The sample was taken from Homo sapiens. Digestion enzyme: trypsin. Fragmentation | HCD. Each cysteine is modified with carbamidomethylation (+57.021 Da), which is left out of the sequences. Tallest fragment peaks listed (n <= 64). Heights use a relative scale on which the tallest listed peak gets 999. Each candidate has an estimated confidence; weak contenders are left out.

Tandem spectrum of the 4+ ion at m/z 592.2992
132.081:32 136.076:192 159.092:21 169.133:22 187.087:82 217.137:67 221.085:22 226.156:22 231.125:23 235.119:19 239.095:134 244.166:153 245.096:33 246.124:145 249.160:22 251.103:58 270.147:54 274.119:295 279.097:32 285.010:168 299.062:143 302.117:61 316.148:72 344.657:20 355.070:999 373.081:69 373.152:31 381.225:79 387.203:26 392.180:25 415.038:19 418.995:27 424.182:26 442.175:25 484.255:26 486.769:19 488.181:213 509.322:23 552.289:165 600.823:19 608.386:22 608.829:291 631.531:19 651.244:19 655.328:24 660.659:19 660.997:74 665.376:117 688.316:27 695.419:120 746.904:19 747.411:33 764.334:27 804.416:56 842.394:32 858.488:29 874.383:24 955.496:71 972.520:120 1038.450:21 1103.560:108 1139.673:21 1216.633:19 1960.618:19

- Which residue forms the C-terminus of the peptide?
  The residue is lysine (K).

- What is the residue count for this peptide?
  The peptide has 20 residues.

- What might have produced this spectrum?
  #1 SWLPM(ox)GADYIIMNYSVKHPK (99%)

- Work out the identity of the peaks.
    274.119 b2
  608.829 y10++
  488.181 PM(ox)GAD internal
  136.076 imm Y
  552.289 y9++
  244.166 y2
  246.124 a2
  972.520 y8
  695.419 y6
  665.376 y11++
  1103.560 y9
  381.225 y3
  955.496 y8-NH3
  302.117 PM(ox)G internal
  251.103 YS internal
  804.416 y13++
  747.411 y12++ 13C
  245.096 PM(ox) internal
  279.097 DY internal
  373.152 PM(ox)GA internal
  858.488 y7
  688.316 b6
  387.203 b3
  484.255 b4
  392.180 DYI internal
  874.383 b8
  509.322 y4
  608.386 y5
  226.156 y2-H2O
  159.092 imm W
  235.119 HP internal
  660.659 y17+++
  651.244 PM(ox)GADY internal
  1216.633 y10
  746.904 y12++
  486.769 y8++

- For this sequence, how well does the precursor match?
  The calculated value is m/z 592.2973, and the resulting error is +3.3 ppm.

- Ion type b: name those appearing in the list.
  b2, b3, b4, b6 and b8.

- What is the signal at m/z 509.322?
  That's y4 at m/z 509.322, in other words the last 4 residues (KHPK), charge 1+.